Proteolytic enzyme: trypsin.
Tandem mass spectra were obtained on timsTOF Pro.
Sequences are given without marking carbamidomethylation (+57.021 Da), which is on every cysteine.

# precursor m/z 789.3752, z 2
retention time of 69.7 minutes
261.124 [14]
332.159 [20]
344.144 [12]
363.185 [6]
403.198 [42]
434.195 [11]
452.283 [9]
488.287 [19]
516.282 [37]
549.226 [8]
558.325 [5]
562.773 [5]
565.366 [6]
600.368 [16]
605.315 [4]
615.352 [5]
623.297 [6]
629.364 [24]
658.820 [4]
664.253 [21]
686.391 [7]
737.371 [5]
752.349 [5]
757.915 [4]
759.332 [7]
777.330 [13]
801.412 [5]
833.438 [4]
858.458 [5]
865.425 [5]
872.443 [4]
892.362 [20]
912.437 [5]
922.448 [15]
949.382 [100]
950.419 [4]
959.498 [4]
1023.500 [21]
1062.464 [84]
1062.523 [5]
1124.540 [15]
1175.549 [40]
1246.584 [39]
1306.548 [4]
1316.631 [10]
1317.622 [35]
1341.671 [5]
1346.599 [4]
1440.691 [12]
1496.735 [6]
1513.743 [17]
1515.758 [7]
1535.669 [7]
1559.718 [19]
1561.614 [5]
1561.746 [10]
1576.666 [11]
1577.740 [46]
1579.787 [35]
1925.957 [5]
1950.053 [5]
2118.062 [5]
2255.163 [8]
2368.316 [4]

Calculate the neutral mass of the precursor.
1576.736 Da, obtained as 2 × (m/z − 1.00728).

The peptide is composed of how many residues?
The peptide is 15 residues long.

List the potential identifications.
M[+15.9949]IAALLGDLDDSDGR
Posterior probability: 99%
Also possible: none

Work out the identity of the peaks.
434.195,y_4
549.226,y_5
664.253,y_6
777.330,y_7
892.362,y_8
949.382,y_9
1062.464,y_10
1175.549,y_11
1246.584,y_12
1317.622,y_13
261.124,b_2
332.159,b_3
403.198,b_4
516.282,b_5
629.364,b_6
686.391,b_7
801.412,b_8
1346.599,b_13
759.332,y_7-H2O
452.283,b_5-CH4SO
565.366,b_6-CH4SO
488.287,a_5
1577.740,precursor
344.144,DLD internal